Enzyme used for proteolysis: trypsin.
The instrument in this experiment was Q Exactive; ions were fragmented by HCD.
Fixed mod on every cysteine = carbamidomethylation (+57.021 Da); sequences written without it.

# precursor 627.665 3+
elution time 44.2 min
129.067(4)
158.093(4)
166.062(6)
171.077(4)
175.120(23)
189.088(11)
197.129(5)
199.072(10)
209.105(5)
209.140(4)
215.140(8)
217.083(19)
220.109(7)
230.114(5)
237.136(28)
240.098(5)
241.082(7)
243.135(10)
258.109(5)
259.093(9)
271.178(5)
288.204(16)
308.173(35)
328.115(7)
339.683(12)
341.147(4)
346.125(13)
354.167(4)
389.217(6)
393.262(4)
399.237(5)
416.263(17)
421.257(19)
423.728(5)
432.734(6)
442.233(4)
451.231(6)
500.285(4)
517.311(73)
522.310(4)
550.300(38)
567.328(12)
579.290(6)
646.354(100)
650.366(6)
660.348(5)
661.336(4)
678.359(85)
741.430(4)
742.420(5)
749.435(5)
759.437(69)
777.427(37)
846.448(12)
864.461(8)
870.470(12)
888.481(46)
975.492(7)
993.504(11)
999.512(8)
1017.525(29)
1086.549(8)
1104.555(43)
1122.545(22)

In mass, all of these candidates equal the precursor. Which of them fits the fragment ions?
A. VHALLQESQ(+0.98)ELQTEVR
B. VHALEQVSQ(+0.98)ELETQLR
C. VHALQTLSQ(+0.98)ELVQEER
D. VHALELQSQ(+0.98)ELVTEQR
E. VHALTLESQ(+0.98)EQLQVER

B, namely VHALEQVSQ(+0.98)ELETQLR.

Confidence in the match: 0.99
Peak identities: 175.120 [y1] | 288.204 [y2] | 416.263 [y3] | 517.311 [y4] | 646.354 [y5] | 759.437 [y6] | 888.481 [y7] | 1017.525 [y8] | 1104.555 [y9] | 237.136 [b2] | 308.173 [b3] | 421.257 [b4] | 550.300 [b5] | 678.359 [b6] | 339.683 [b6++] | 777.427 [b7] | 389.217 [b7++] | 864.461 [b8] | 432.734 [b8++] | 993.504 [b9] | 1122.545 [b10] | 158.093 [y1-NH3] | 271.178 [y2-NH3] | 399.237 [y3-NH3] | 500.285 [y4-NH3] | 741.430 [y6-H2O] | 870.470 [y7-H2O] | 999.512 [y8-H2O] | 1086.549 [y9-H2O] | 660.348 [b6-H2O] | 661.336 [b6-NH3] | 846.448 [b8-H2O] | 423.728 [b8-H2O++] | 975.492 [b9-H2O] | 209.140 [a2] | 393.262 [a4] | 650.366 [a6] | 749.435 [a7] | 189.088 [int. SQ(+0.98)-CO] | 199.072 [int. SQ(+0.98)-H2O] | 209.105 [int. HA] | 215.140 [int. LE-CO] | 217.083 [int. SQ(+0.98)] | 230.114 [int. TQ] | 240.098 [int. EQ-H2O] | 241.082 [int. Q(+0.98)E-H2O] | 243.135 [int. LE] | 258.109 [int. EQ] | 259.093 [int. Q(+0.98)E] | 328.115 [int. SQ(+0.98)E-H2O] | 346.125 [int. SQ(+0.98)E] | 442.233 [int. ALEQ] | 451.231 [int. HALE]